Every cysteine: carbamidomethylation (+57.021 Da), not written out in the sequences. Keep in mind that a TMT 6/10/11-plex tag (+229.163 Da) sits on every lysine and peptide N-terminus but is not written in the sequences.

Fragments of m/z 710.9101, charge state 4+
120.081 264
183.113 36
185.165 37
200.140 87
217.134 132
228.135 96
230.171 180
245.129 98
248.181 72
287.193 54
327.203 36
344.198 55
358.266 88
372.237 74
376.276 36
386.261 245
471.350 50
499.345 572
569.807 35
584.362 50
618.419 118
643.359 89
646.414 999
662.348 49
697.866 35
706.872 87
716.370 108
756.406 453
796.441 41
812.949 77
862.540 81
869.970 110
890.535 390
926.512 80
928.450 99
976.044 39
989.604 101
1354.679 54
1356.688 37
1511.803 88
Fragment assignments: 646.41: b4, 499.35: b3, 756.41: y12(2+), 890.54: b6, 120.08: imm(F), 386.26: b2, 230.17: tag ion, 217.13: FP-CO internal, 618.42: a4, 869.97: y14(2+), 716.37: y7, 989.60: b7, 928.45: y9, 245.13: FP internal, 228.14: y3-H2O, 643.36: y10(2+), 1511.80: y12, 358.27: a2, 862.54: a6, 926.51: y15(2+), 812.95: y13(2+), 344.20: PFV internal, 287.19: b1, 584.36: PEK internal, 471.35: a3, 796.44: PEKPD internal, 976.04: y16(2+), 327.20: VLN internal
First choice: GVLFPFVLNLPEKPDRGEQGAV
Probability: 0.99
Mods: only the fixed ones
Calculated mass: 2839.6002 Da
Matched intensity: 88%
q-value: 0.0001
Protein: Kelch repeat and BTB domain-containing protein 11 (Kbtbd11, Q8BNW9)
Protein's organism: Mus musculus
Neutral mass: 2839.611 Da

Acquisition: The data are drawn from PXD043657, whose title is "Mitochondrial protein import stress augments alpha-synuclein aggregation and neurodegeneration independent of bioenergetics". The sample derives from Mus musculus. The sample: material: spinal cord, Triton X-100 insoluble fraction; extract: 0.5% Triton X-100 insoluble fraction. Digested with trypsin. Data acquired on Orbitrap Fusion Lumos.